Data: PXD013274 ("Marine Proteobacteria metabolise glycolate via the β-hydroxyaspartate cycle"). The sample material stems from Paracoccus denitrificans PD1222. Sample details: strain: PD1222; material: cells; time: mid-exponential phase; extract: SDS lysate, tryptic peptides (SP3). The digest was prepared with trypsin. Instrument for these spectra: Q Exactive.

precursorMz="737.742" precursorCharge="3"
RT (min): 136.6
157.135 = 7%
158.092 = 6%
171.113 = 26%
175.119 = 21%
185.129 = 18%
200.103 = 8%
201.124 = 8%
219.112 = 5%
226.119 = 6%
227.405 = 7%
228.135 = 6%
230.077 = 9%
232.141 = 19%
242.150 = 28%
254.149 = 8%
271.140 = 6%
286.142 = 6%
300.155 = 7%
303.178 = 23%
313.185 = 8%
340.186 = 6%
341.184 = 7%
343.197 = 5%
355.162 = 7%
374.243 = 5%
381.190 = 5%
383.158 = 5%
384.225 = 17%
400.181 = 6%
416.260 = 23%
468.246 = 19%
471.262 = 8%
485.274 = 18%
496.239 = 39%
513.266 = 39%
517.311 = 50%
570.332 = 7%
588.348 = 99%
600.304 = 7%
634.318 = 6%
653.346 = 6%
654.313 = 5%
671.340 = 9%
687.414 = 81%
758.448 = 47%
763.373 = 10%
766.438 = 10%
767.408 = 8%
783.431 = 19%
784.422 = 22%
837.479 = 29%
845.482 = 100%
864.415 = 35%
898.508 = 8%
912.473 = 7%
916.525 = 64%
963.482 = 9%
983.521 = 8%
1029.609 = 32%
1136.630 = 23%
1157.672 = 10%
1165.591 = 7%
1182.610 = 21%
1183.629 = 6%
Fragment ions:
175.119  y1 +R
232.141  y2 +G
303.178  y3 +A
416.260  y4 +L
517.311  y5 +T
588.348  y6 +A
687.414  y7 +V
758.448  y8 +A
845.482  y9 +S
916.525  y10 +A
1029.609  y11 +L
1157.672  y12 +Q
171.113  b2 +GL
286.142  b3 +D
400.181  b4 +N
513.266  b5 +I
600.304  b6 +S
671.340  b7 +A
784.422  b8 +L
912.473  b9 +Q
983.521  b10 +A
1182.610  b12 +AQ
158.092  y1-NH3
570.332  y6-H2O
898.508  y10-H2O
383.158  b4-NH3
496.239  b5-NH3
654.313  b7-NH3
767.408  b8-NH3
1165.591  b12-NH3
485.274  a5
157.135  int AL-CO
185.129  int AL
200.103  int QA
201.124  int IS
228.135  int NI
230.077  int DN
242.150  int LQ
271.140  int QAA
313.185  int ALQ
343.197  int LASA
384.225  int ALQA
ID: GLDNISALQAAQLASAVATLAGR
How sure: 0.99
Alternatives: none found
Mods: none; Elemental formula: C94H163N29O32; Share of listed intensity explained: 79%; Order taken from the database: G1-L2
Probably mixed in: NAKPELIALADLVTEMEQVK/3 at m/z 738.07, with y3 374.243, b8 837.479, y7 864.415, y8 963.482, b11 1136.630